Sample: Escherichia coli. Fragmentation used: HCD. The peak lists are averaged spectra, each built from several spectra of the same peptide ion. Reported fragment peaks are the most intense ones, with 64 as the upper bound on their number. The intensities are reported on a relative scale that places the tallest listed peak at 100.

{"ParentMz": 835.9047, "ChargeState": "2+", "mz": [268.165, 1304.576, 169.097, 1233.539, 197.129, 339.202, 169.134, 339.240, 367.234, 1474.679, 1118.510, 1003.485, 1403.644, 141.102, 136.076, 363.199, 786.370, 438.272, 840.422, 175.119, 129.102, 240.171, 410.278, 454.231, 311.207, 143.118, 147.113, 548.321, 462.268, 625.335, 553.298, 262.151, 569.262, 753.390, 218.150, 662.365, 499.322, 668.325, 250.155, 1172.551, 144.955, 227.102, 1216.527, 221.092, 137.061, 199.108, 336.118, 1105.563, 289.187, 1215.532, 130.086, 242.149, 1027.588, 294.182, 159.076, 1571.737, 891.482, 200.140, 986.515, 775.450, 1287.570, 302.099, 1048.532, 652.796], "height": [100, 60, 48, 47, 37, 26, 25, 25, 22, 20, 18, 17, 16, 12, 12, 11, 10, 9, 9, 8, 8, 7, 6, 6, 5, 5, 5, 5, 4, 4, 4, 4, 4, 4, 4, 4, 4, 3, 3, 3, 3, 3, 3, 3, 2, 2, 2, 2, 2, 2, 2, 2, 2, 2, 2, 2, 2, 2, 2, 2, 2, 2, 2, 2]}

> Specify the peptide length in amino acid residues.
A total of 15 residues.

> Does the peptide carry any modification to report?
Yes, it has deamidation on N6.

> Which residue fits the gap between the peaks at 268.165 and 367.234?
The residue mass of valine (V) is 99.068, which matches the gap of 99.069.

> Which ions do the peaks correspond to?
175.119: y1
262.151: y2
363.199: y3
462.268: y4
625.335: y5
753.390: y6
840.422: y7
1003.485: y8
1118.510: y9
1233.539: y10
1304.576: y11
652.796: y11 2+
1403.644: y12
1474.679: y13
1571.737: y14
786.370: y14 2+
197.129: b2
268.165: b3
367.234: b4
438.272: b5
553.298: b6
668.325: b7
1215.532: y10-H2O
250.155: b3-H2O
169.134: a2
240.171: a3
339.240: a4
410.278: a5
141.102: int. PA-CO
169.097: int. PA
242.149: int. AVA
302.099: int. AN(+0.98)D
339.202: int. PAVA
454.231: int. PAVAN(+0.98)
569.262: int. PAVAN(+0.98)D
136.076: imm(Y)
1216.527: y10-H2O M+1

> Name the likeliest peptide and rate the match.
1. VPAVAN(+0.98)DYSQYVTSR	0.99